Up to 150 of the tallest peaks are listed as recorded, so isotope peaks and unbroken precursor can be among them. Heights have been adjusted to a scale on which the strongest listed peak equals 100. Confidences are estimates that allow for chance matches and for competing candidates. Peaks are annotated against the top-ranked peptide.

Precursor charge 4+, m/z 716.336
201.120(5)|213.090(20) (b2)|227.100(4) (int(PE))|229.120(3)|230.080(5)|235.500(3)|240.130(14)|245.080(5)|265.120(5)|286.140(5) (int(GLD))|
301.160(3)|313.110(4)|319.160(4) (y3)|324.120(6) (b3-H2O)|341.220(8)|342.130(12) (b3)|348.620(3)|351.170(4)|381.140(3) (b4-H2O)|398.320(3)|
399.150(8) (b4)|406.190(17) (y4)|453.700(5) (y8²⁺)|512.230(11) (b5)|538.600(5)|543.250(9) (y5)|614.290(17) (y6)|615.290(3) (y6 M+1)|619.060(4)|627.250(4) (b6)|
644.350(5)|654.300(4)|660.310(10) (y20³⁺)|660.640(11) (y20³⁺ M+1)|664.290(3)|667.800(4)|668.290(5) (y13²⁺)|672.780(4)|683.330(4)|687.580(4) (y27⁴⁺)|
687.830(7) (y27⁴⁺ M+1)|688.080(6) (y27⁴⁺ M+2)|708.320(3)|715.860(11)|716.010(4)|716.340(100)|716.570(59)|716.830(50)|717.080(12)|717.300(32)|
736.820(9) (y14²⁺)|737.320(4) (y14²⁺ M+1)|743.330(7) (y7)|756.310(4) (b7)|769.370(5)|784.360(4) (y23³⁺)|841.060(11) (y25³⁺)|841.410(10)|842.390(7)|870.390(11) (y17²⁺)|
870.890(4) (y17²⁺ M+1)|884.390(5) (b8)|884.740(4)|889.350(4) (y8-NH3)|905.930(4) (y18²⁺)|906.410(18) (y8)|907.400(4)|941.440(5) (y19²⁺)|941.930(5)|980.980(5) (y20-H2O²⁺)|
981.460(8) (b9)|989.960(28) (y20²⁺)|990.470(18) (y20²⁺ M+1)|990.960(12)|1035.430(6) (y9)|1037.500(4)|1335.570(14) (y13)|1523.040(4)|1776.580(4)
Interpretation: DPEGLDEKPAAGPLHGSGVEYEAHSGDK
Match probability: 0.99
Elemental formula: C122H184N34O46
Calculated mass: 2861.3104 Da
Bonds covered: 20 of 27
Protein match: Sodium-coupled neutral amino acid transporter 4 (Slc38a4, Q9EQ25)
Position in protein: 293-320
Protein's organism: Rattus norvegicus

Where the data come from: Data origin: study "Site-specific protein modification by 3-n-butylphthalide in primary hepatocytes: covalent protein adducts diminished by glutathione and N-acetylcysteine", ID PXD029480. Sample source (organism): Rattus norvegicus. The study compares the hepatotoxicity of 3-n-butylphthalide and its major metabolites in primary human and rat hepatocytes, and maps covalent protein adducts formed by the reactive metabolite 3-OH-NBP. It also tests whether glutathione or N-acetylcysteine reduces these adducts. The single deposited run appears to be a control sample from rat hepatocytes. Protein digestion was performed with trypsin. MS/MS acquired on Q Exactive HF-X.